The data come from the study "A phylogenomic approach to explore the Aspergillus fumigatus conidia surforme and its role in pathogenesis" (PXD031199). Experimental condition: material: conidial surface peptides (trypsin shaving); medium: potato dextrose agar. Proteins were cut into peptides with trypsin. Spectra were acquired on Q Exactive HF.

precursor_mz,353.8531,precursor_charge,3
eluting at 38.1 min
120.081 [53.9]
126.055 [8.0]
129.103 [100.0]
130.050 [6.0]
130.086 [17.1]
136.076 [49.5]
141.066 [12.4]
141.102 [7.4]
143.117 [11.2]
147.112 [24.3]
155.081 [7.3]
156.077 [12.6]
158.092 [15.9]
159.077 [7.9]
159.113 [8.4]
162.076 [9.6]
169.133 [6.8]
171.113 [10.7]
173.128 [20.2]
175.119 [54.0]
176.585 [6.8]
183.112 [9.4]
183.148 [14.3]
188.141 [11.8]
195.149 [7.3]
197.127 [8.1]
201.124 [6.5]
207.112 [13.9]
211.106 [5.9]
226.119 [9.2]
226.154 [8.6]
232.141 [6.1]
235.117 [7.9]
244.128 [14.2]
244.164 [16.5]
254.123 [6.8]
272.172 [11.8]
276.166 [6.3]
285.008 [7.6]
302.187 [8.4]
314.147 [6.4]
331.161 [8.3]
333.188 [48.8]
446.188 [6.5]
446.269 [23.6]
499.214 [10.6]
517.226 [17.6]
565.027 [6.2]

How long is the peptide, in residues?
It contains 10 residues.

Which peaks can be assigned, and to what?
{"175.119": "y1", "276.166": "y2", "333.188": "y3", "446.269": "y4", "244.128": "b2", "331.161": "b3", "446.188": "b4", "517.226": "b5", "158.092": "y1-NH3", "226.119": "b2-H2O", "499.214": "b5-H2O"}

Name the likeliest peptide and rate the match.
  KDSDAPIGTR [99%]